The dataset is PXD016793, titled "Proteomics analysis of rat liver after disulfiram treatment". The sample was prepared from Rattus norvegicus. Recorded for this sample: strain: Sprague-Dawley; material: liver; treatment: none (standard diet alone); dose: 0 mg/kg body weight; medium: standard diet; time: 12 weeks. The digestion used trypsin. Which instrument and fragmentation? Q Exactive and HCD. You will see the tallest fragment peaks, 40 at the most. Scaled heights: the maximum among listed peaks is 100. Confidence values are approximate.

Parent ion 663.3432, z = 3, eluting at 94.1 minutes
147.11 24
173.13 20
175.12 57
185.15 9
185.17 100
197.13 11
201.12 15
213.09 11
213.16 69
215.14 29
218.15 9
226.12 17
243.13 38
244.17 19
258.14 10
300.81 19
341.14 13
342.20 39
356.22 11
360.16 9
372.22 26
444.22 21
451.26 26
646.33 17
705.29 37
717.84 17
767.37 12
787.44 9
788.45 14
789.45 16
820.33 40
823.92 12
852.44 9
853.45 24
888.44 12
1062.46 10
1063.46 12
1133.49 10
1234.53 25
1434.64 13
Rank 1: VLELVSITANKN[Deamidated]TC[Carbamidomethyl]PGDR [secure]
Elemental formula: C83H142N24O30S; Monoisotopic mass: 1987.0044 Da; Error: +1.7 ppm; Bond coverage: 11 of 17; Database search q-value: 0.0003; Source protein: Serine hydroxymethyltransferase (Shmt2, A6HQW0); Position in protein: 399-416
Ion assignments:
173.13	int(SI-CO)
175.12	y1
185.17	a2
197.13	int(IT-H2O)
201.12	int(SI)
213.16	b2
215.14	int(IT)
243.13	int(LE)
342.20	b3
356.22	int(LEL)
444.22	y4
705.29	y6
717.84	y13^2
767.37	y14^2
820.33	y7
823.92	y15^2
888.44	y16^2
1062.46	y9
1063.46	y9 isotope
1133.49	y10
1234.53	y11
1434.64	y13